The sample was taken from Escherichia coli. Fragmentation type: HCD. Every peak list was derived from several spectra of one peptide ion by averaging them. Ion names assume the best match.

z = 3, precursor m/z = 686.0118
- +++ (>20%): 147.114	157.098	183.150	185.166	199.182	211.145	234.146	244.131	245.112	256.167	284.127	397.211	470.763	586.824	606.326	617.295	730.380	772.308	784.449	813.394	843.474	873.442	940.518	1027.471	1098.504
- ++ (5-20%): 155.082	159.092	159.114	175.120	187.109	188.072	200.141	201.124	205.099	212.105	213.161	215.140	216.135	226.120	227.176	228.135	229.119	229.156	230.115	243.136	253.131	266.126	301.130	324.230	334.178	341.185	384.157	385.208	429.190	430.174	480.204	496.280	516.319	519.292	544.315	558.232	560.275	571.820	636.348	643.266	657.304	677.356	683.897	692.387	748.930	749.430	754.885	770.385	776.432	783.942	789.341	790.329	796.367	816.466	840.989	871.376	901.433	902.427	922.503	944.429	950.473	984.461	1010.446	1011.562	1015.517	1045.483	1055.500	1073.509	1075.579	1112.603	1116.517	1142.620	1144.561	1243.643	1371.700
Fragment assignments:
147.114,y1 +K
234.146,y2 +S
397.211,y3 +Y
560.275,y4 +Y
617.295,y5 +G
730.380,y6 +I
940.518,y8 +PL
470.763,y8²⁺
1011.562,y9 +A
1112.603,y10 +T
1243.643,y11 +M
1371.700,y12 +Q
754.885,y13²⁺ +H
950.473,y16²⁺ +VEY
157.098,b1 +(+43.01)-L
256.167,b2 +V
385.208,b3 +E
813.394,b6 +YHQ
944.429,b7 +M
1045.483,b8 +T
1116.517,b9 +A
216.135,y2-H2O
922.503,y8-H2O
677.356,y12-H2O²⁺
796.367,b6-NH3
1027.471,b8-H2O
1098.504,b9-H2O
183.150,internal PL-CO
199.182,internal LI-CO
201.124,internal VE-CO
211.145,internal PL
227.176,internal LI
229.119,internal VE
266.126,internal HQ
301.130,internal YH
324.230,internal PLI
334.178,internal IGY
384.157,internal GYY
429.190,internal YHQ
430.174,internal EYH
544.315,internal PLIGY
558.232,internal EYHQ
Likeliest peptide: (+43.01)-LVEYHQMTAPLIGYYSK
Certainty: confident, 99%
Elemental formula: C95H142N22O27S
Theoretical neutral mass: 2055.0135 Da
Intensity explained: 56%
Source protein: Adenylate kinase (adk, P69441)